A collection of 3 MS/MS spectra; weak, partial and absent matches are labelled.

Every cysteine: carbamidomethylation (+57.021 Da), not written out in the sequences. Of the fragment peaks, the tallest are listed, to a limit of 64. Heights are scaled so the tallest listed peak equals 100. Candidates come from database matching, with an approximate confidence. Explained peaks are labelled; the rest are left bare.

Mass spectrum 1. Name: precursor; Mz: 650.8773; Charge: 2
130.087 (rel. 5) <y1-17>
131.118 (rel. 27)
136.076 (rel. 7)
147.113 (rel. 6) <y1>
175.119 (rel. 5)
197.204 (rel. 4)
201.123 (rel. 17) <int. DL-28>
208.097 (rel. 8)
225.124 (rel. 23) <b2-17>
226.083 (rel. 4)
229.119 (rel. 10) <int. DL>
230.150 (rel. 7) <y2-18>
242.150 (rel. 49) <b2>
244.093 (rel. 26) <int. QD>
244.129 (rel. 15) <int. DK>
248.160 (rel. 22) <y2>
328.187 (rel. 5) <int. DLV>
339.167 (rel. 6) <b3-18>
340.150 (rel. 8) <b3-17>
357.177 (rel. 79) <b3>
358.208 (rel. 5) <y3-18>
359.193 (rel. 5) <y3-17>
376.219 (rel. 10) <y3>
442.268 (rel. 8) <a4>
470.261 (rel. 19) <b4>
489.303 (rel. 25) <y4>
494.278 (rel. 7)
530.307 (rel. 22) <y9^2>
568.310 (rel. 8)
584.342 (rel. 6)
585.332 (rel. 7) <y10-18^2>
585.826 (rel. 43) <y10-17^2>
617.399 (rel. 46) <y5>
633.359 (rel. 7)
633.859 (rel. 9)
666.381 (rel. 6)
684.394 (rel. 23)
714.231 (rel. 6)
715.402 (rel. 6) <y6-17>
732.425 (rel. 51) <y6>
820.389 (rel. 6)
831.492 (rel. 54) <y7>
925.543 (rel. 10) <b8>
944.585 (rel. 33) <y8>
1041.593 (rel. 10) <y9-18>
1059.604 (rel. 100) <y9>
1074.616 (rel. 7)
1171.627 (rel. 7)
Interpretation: LQDLVDKLQTK 0.99
Elemental formula: C57H101N15O19; Monoisotopic mass: 1299.7398 Da; Cleavages seen: 9 of 10; Protein: Myosin-4 (Myh4, Q5SX39); Species: Mus musculus; Residues the ladder does not order: L1-Q2

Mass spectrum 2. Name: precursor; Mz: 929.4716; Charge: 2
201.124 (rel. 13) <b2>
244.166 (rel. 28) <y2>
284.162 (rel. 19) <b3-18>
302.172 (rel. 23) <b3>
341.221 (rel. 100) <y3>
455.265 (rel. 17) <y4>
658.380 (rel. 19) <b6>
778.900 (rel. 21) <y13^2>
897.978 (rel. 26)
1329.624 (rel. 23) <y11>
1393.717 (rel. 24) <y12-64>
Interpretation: TVTVKEDQVM(+15.99)QQNPPK 0.90
Elemental formula: C78H132N22O28S; Monoisotopic mass: 1856.9302 Da; Cleavages seen: 7 of 15; Protein: Myosin-7 (Myh7, Q91Z83); Species: Mus musculus; Residues the ladder does not order: T1-V2, V4-K5, D7-Q12, P15-K16

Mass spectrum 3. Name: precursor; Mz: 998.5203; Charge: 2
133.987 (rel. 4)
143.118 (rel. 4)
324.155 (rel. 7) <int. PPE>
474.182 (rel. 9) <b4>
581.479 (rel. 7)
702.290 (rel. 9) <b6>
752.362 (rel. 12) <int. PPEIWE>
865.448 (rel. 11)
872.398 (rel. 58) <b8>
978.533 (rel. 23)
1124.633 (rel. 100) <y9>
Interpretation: KDDDDLGIPPEIWELLK 0.60

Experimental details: Sample species: Mus musculus. The digest was prepared with trypsin. The mass spectrometer was Q Exactive.